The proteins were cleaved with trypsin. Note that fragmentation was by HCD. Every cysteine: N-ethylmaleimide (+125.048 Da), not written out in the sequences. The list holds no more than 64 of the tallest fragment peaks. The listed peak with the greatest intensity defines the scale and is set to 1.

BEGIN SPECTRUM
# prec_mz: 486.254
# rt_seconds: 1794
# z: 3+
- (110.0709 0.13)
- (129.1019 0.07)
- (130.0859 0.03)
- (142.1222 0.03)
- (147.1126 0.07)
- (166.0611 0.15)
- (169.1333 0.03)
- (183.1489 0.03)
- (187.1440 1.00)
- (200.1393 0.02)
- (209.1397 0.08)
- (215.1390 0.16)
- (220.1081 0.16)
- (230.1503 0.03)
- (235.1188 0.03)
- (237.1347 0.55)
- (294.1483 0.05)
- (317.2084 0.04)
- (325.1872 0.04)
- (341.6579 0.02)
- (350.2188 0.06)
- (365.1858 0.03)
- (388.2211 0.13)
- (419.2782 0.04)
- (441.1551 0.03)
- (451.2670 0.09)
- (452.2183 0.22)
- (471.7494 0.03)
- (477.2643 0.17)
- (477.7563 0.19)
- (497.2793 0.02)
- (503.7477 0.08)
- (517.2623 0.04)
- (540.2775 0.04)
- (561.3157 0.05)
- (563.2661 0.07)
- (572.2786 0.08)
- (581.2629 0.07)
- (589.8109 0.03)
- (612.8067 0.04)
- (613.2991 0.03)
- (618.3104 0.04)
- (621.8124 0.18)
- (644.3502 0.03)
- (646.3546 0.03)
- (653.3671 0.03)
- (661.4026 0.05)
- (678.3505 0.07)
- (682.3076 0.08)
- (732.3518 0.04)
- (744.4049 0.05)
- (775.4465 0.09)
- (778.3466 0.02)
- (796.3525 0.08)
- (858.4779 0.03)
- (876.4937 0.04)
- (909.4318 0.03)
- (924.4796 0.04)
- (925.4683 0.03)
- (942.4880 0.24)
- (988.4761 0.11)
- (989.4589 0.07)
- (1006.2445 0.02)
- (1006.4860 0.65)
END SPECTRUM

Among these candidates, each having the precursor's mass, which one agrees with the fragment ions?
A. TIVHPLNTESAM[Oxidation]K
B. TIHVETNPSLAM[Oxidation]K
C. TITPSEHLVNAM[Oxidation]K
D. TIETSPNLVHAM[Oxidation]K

Choice A (TIVHPLNTESAM[Oxidation]K). Matching b and y ions: 19 for A, 9 for B, 6 for C and 6 for D.

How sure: 99%
Fragment matches: 187.1440 -> a_2, 1006.4860 -> y_9, 237.1347 -> int. VH, 942.4880 -> y_9-CH4SO, 452.2183 -> y_4, 621.8124 -> y_11++, 215.1390 -> b_2, 388.2211 -> y_4-CH4SO, 110.0709 -> immonium H, 988.4761 -> y_9-H2O, 775.4465 -> b_7, 451.2670 -> b_4, 682.3076 -> y_6, 209.1397 -> int. VH-CO, 503.7477 -> y_9++, 572.2786 -> y_10++, 796.3525 -> y_7, 581.2629 -> y_5, 989.4589 -> y_9-NH3, 129.1019 -> y_1-H2O, 563.2661 -> y_10-H2O++, 678.3505 -> y_12++, 147.1126 -> y_1, 350.2188 -> int. IVH, 294.1483 -> y_2, 661.4026 -> b_6, 732.3518 -> y_7-CH4SO, 517.2623 -> y_5-CH4SO, 325.1872 -> int. PLN, 612.8067 -> y_11-H2O++, 876.4937 -> b_8, 618.3104 -> y_6-CH4SO, 540.2775 -> y_10-CH4SO++, 471.7494 -> y_9-CH4SO++, 858.4779 -> b_8-H2O, 613.2991 -> y_11-NH3++, 589.8109 -> y_11-CH4SO++, 130.0859 -> y_1-NH3, 909.4318 -> y_8, 365.1858 -> y_3, 235.1188 -> int. HP, 230.1503 -> y_2-CH4SO, 646.3546 -> y_12-CH4SO++, 341.6579 -> y_6++, 778.3466 -> y_7-H2O